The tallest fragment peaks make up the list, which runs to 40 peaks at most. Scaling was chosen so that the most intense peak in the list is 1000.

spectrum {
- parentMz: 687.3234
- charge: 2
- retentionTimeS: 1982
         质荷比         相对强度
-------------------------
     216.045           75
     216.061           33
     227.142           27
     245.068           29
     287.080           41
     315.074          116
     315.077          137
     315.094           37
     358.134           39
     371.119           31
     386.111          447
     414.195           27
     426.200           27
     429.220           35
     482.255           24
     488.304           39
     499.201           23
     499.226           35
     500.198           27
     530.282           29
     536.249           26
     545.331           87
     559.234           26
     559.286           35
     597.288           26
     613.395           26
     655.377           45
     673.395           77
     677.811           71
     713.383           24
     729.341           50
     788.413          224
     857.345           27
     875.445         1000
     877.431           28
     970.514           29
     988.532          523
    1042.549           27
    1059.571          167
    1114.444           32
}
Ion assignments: 488.304 -> y(4), 545.331 -> y(5), 673.395 -> y(6), 788.413 -> y(7), 875.445 -> y(8), 988.532 -> y(9), 1059.571 -> y(10), 530.282 -> y(10)^2, 315.074 -> b(2), 386.111 -> b(3), 499.201 -> b(4), 1114.444 -> b(10), 655.377 -> y(6)-18, 429.220 -> y(8)-18^2, 970.514 -> y(9)-18, 1042.549 -> y(10)-17, 216.045 -> a(1), 287.080 -> a(2), 414.195 -> int DQGL
What it could be:
1) Y[Phospho]AALSDQGLDIK [0.99]
Formula: C57H93N14O23P; Monoisotopic mass: 1372.6276 Da; Precursor mass error: +3.4 ppm; Intensity explained: 79%; Bond coverage: 8 of 11; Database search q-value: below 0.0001; Protein match: Palladin (PALLD, Q8WX93); Location: 1348-1359; Organism: Homo sapiens; Precursor neutral mass: 1372.632 Da; Residues the ladder does not order: Y1-A2, L9-D10, I11-K12

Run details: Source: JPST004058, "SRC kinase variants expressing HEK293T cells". The sample derives from Homo sapiens. The sample: strain: HEK293T; material: cell lysate; extract: TiO2 phosphopeptide enrichment. The sample was digested using trypsin.